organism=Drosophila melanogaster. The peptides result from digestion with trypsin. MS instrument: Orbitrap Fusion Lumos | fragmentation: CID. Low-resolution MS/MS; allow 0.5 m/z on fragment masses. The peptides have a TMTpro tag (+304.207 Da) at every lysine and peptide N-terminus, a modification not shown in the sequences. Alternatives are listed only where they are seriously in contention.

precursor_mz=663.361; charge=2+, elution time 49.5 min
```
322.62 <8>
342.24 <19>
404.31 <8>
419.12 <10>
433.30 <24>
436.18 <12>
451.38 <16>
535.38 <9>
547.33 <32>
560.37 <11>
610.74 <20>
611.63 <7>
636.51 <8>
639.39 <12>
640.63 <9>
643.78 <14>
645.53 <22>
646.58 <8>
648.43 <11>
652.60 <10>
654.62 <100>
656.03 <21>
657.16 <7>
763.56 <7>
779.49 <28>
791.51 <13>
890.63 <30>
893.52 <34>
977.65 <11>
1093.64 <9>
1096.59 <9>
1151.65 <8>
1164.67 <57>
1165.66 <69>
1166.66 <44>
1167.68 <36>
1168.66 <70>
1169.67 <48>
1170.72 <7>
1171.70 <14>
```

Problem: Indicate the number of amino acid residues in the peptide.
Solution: A total of 9 residues.

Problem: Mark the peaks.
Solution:
436.18	y4+
535.38	y5+ +V
779.49	y7+ +PF
893.52	y8+ +N
433.30	b1+ +Q
547.33	b2+ +N
791.51	b4+ +PF
890.63	b5+ +V
977.65	b6+ +S
1151.65	b8+ +SS
763.56	a4+
654.62	precursor-H2O++

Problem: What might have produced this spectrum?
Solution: QNPFVSSSR, probability 99%